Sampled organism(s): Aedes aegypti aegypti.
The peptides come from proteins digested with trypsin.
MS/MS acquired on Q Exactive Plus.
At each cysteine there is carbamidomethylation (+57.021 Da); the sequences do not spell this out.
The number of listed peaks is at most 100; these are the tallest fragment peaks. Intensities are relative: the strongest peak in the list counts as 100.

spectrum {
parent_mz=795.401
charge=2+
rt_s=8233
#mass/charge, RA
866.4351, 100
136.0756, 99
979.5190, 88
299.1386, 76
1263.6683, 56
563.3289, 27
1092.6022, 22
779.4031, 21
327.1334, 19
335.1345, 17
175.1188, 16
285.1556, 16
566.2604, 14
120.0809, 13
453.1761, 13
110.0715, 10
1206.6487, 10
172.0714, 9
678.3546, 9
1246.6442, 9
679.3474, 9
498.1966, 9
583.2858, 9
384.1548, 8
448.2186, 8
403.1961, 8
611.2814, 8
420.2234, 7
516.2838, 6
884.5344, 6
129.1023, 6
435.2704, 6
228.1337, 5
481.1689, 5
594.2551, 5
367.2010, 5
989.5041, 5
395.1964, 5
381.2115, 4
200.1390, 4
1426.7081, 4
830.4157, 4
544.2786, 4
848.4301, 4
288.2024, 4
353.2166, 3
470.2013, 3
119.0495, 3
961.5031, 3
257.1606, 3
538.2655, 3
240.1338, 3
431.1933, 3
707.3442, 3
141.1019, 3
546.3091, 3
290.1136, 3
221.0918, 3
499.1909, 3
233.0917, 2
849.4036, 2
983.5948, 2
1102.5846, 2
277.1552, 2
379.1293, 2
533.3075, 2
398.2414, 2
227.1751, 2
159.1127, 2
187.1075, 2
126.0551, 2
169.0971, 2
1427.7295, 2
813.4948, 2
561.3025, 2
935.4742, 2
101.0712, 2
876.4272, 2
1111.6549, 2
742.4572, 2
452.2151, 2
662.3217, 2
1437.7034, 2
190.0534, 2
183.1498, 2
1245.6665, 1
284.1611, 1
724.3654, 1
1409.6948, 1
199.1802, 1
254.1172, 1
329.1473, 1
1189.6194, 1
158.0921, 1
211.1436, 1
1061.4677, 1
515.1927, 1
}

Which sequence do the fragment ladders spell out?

With m/z 795.401 and charge 2+, the precursor has a neutral mass of 1588.787 Da.

The y ladder begins at 19.018 (water plus a proton) and is read from the C-terminus:
y1 175.1188: +156.1010 = R
y2 288.2024: +113.0836 = L/I
y3 435.2704: +147.0680 = F
y4 563.3289: +128.0585 = Q
y5 678.3546: +115.0257 = D
y6 779.4031: +101.0485 = T
y7 866.4351: +87.0320 = S
y8 979.5190: +113.0839 = L/I
y9 1092.6022: +113.0832 = L/I
y10 1206.6487: +114.0465 = N
y11 1263.6683: +57.0196 = G
Last y -> MH+ (whole peptide): 326.13 = possibly Y + Y

The b ions, taken from the N-terminus, build up from a proton (1.007):
b2 327.1334: +326.1261 = possibly Y + Y
b3 384.1548: +57.0214 = G
b4 498.1966: +114.0418 = N
b5 611.2814: +113.0848 = L/I
b6 724.3654: +113.0840 = L/I

Sequence with mass gaps: [gap 326.1261]GNLLSTDQFLR. Mass does not tell L from I, so L stands for either.

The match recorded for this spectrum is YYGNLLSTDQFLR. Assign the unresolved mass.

YY weighs 326.127, for the gap of 326.1261.
The peptide's calculated mass is 1588.789 Da.

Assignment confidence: 0.99
Matched peaks: {"101.0712": "immonium Q", "120.0809": "immonium F", "136.0756": "immonium Y", "158.0921": "y1-NH3", "172.0714": "internal GN", "175.1188": "y1", "199.1802": "internal LL-CO", "200.1390": "internal NL-CO", "221.0918": "internal YG", "227.1751": "internal LL", "228.1337": "internal NL", "285.1556": "internal GNL", "288.2024": "y2", "299.1386": "a2", "327.1334": "b2", "335.1345": "internal YGN", "384.1548": "b3", "398.2414": "internal GNLL", "435.2704": "y3", "448.2186": "internal YGNL", "470.2013": "a4", "481.1689": "b4-NH3", "498.1966": "b4", "563.3289": "y4", "583.2858": "a5", "594.2551": "b5-NH3", "611.2814": "b5", "678.3546": "y5", "707.3442": "b6-NH3", "724.3654": "b6", "779.4031": "y6", "848.4301": "y7-H2O", "849.4036": "y7-NH3", "866.4351": "y7", "961.5031": "y8-H2O", "979.5190": "y8", "1092.6022": "y9", "1189.6194": "y10-NH3", "1206.6487": "y10", "1245.6665": "y11-H2O", "1246.6442": "y11-NH3", "1263.6683": "y11", "1409.6948": "y12-NH3"}